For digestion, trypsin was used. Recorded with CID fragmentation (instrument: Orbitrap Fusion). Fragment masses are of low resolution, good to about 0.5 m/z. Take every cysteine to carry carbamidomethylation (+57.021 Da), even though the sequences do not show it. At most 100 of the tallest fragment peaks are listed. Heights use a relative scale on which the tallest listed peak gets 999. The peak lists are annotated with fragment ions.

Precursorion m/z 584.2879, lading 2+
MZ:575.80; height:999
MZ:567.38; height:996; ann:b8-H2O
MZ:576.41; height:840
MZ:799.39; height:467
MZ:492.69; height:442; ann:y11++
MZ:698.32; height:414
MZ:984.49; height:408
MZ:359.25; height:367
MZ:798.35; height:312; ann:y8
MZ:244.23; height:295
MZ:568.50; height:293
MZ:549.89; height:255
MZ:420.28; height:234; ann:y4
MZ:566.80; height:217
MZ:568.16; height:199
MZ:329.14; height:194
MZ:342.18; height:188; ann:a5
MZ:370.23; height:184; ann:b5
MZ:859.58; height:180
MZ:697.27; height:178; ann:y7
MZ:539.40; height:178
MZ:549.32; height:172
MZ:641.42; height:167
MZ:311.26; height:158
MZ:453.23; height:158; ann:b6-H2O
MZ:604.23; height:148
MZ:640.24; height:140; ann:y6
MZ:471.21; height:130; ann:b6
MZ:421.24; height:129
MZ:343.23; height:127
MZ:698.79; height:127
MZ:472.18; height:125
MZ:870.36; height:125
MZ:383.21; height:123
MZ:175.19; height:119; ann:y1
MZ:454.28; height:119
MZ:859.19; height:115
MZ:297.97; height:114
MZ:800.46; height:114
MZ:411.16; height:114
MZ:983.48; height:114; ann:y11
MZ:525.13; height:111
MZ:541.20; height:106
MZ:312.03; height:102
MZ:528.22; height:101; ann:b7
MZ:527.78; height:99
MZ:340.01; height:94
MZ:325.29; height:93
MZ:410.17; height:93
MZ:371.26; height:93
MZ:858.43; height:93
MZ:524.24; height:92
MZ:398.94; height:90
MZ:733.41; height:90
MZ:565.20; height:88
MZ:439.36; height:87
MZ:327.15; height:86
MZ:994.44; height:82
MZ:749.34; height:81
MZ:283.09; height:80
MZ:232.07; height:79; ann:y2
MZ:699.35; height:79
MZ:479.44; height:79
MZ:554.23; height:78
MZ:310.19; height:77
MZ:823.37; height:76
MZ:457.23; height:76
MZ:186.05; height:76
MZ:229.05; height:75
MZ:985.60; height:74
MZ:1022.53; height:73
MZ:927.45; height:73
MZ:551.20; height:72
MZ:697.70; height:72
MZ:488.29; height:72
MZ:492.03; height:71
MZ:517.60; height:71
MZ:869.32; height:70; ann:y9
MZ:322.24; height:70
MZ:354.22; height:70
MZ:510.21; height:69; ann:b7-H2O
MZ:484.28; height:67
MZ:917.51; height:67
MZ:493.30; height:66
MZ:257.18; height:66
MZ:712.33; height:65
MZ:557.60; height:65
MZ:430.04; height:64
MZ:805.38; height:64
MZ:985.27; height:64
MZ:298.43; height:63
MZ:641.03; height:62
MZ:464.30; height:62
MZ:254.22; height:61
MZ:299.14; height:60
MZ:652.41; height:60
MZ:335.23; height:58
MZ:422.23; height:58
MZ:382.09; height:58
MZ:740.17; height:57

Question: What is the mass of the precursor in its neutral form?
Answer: Using (m/z − 1.00728) × 2, the mass is 1166.561 Da.

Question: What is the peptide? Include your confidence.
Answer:
#1 ALGGATGGYSTGR: confident, 99%

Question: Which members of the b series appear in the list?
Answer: b5, b6 and b7.

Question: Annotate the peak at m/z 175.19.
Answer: The signal at m/z 175.19 corresponds to y1, namely the last residue (R), charge 1+.